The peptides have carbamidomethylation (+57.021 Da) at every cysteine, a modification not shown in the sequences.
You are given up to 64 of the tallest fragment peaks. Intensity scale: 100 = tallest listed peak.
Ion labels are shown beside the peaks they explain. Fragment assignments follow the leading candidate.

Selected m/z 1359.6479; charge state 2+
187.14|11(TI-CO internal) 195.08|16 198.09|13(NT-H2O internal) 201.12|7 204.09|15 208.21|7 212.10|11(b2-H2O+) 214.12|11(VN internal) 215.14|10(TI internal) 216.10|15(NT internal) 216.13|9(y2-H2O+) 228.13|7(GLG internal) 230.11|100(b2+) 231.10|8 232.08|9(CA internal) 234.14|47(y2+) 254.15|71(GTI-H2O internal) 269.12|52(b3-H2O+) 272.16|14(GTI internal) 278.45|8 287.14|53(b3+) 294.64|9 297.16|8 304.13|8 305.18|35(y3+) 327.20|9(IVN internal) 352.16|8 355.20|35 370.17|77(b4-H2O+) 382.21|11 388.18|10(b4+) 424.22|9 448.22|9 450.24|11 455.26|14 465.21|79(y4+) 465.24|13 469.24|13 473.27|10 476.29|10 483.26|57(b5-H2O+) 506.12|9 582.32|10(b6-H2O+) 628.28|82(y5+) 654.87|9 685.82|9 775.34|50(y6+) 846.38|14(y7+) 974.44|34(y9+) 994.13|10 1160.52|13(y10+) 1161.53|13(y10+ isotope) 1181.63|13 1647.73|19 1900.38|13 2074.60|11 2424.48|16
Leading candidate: TQGTIVNTASVSGLGGDWGAAFYCASK
Estimated probability: 90%
PTMs: only the fixed ones | Mass error: +2.1 ppm | Cleavages seen: 11 of 26 | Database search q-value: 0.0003 | Precursor neutral mass: 2717.281 Da | Stretches of unproven order: T1-Q2, I5-D17, G19-A20, S26-K27

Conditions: Species: Vibrio anguillarum. Peptides were generated by digestion with trypsin. Mass spectrometer Q Exactive, fragmentation HCD.